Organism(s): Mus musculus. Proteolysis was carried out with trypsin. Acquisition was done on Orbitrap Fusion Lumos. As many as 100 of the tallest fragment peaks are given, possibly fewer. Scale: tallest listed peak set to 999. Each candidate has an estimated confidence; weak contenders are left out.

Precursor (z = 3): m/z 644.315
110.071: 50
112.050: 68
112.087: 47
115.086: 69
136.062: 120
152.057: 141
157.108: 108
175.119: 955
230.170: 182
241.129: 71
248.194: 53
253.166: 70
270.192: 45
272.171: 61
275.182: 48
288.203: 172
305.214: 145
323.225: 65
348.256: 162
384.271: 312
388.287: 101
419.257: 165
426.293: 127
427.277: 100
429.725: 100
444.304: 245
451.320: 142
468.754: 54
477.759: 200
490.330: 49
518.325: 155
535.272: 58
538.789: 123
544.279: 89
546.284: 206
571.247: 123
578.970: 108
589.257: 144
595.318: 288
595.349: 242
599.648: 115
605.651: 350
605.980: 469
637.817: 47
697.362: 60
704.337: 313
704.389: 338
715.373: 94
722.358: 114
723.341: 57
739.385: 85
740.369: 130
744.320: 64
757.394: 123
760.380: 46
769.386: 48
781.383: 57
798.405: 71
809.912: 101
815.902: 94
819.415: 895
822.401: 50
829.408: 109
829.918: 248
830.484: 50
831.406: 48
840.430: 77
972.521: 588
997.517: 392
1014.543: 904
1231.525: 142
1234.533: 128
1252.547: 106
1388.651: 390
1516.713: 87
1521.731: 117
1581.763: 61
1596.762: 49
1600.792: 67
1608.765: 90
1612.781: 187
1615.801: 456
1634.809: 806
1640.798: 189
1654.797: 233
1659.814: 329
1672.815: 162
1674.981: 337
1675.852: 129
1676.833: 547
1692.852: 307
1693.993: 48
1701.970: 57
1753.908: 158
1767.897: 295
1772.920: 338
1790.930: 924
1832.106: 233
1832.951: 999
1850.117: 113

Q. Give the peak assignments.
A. y1 = 175.119 | y8-H3PO4 = 1014.543 | b5 = 819.415 | b4 = 704.389 | b12-H3PO4++ = 829.918 | y3 = 444.304 | b1 = 419.257 | b2 = 518.325 | tag ion = 305.214 | y3-H2O = 426.293 | b7++ = 538.789 | y6-H3PO4 = 757.394 | y1-H2O = 157.108 | y3-NH3 = 427.277 | b10++ = 744.320 | a2 = 490.330 | imm. R-NH3 = 112.087 | b9-H3PO4++ = 637.817

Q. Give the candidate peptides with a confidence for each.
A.
1) [TMTpro]-NVADDTRS[Phospho]EDLRR | 0.95